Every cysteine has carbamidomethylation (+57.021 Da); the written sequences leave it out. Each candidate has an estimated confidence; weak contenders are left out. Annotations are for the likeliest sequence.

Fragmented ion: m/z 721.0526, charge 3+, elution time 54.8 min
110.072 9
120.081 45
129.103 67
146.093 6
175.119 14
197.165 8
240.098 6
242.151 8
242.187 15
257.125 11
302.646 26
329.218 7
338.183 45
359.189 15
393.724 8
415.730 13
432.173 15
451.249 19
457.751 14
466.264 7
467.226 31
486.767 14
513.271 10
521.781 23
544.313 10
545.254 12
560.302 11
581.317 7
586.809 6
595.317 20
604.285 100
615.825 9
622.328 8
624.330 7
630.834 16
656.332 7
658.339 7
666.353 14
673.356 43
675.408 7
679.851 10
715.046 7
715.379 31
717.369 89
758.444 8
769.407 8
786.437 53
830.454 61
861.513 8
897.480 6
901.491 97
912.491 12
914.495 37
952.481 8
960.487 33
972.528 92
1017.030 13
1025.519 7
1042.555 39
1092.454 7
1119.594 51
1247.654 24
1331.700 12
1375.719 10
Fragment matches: [(175.119, "y1 +R"), (338.183, "y2 +Y"), (467.226, "y3 +E"), (604.285, "y4 +H"), (302.646, "y4²⁺"), (717.369, "y5 +L"), (359.189, "y5²⁺"), (830.454, "y6 +L"), (415.730, "y6²⁺"), (901.491, "y7 +A"), (451.249, "y7²⁺"), (972.528, "y8 +A"), (486.767, "y8²⁺"), (1119.594, "y9 +F"), (560.302, "y9²⁺"), (1247.654, "y10 +Q"), (624.330, "y10²⁺"), (1375.719, "y11 +Q"), (960.487, "y16²⁺"), (1017.030, "y17²⁺ +L"), (242.187, "b2 +KL"), (329.218, "b3 +S"), (544.313, "b5 +SQ"), (673.356, "b6 +E"), (786.437, "b7 +I"), (393.724, "b7²⁺"), (914.495, "b8 +Q"), (457.751, "b8²⁺"), (1042.555, "b9 +Q"), (521.781, "b9²⁺"), (595.317, "b10²⁺ +F"), (630.834, "b11²⁺ +A"), (1331.700, "b12 +A"), (666.353, "b12²⁺"), (912.491, "b16²⁺"), (679.851, "y11-NH3²⁺"), (656.332, "b6-NH3"), (769.407, "b7-NH3"), (1025.519, "b9-NH3"), (513.271, "b9-NH3²⁺"), (758.444, "a7"), (715.046, "parent-H2O³⁺"), (715.379, "parent-NH3³⁺"), (242.151, "internal IQ"), (257.125, "internal QQ"), (432.173, "internal SSQE"), (110.072, "H immonium"), (120.081, "F immonium")]
Top candidate: KLSSQEIQQFAALLHEYR
Confidence in the match: 0.99
Mods: none
Observed mass: 2160.136 Da
Stretches of unproven order: S4-Q5

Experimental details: The origin of the sample is Homo sapiens. Precursor fragmentation: HCD.